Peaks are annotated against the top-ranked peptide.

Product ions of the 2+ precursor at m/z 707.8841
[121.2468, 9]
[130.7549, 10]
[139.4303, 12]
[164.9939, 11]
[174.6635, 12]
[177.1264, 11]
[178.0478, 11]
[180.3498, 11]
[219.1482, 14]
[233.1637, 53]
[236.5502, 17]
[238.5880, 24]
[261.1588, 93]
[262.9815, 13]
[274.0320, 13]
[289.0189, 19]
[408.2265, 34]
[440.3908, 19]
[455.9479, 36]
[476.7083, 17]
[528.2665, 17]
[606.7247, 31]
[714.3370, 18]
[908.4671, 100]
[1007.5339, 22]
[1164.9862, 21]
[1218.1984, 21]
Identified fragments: {"908.47": "y8", "1007.53": "y9", "261.16": "b2", "408.23": "b3", "233.16": "a2", "528.27": "internal-PEVTT"}
Best hit: LFFVPEVTTFSK, 90%
Elemental formula: C70H103N13O18 | Monoisotopic mass: 1413.7544 Da | Error: -0.5 ppm | Matched intensity: 48%

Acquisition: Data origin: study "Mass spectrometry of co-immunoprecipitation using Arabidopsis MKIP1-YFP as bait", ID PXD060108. The biological source of the sample is Arabidopsis thaliana. Co-immunoprecipitation with anti-YFP beads coupled to shotgun proteomics was used to identify proteins bound to the plastid protein MKIP1 in Arabidopsis lines expressing MKIP1-YFP, with untransformed wild-type (Col-0) plants as controls. Three independent experiments with multiple replicate plants were analysed separately. Sample details: strain: Col-0; extract: anti-YFP co-immunoprecipitate. The protein sample was treated with trypsin for digestion. The experiment used Q Exactive as its mass spectrometer. Multiply charged fragments may be listed at their singly charged m/z, since the data were charge-deconvoluted.